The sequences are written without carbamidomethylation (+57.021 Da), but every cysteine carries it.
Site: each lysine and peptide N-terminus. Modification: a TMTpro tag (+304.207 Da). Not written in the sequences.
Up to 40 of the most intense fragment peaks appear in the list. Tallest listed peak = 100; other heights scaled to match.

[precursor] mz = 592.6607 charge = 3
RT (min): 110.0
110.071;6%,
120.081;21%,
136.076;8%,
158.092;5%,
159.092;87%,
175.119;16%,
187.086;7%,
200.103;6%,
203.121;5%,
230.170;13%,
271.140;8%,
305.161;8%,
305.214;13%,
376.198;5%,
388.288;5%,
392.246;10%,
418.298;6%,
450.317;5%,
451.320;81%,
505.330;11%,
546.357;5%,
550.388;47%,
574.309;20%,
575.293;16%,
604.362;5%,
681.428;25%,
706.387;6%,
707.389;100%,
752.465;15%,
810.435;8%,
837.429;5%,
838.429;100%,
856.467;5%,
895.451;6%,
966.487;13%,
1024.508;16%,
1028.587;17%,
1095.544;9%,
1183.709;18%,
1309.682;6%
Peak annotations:
* 451.320 = y1
* 550.388 = y2
* 681.428 = y3
* 752.465 = y4
* 392.246 = b1
* 505.330 = b2
* 707.389 = b4
* 838.429 = b5
* 1024.508 = b6
* 1095.544 = b7
* 810.435 = a5
* 159.092 = imm(W)
* 305.214 = tag ion
ID: SISDMWAMVK - secure
PTMs: only the fixed ones; Formula: C67[13C]14H132N14[15N]4O21S2; Monoisotopic mass: 1774.9607 Da; Mass error: -0.2 ppm; Explained intensity: 68%; Bonds covered: 8 of 9; Taxon: Mus musculus; Observed mass: 1774.960 Da; Stretches of unproven order: S3-D4

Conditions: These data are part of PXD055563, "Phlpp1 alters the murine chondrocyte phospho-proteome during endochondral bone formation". The sample was taken from Mus musculus. Conditions of this sample: material: chondrocytes; extract: total protein (unenriched); fraction: 06. The proteins were cleaved with trypsin. The measurements were made on Orbitrap Fusion Lumos.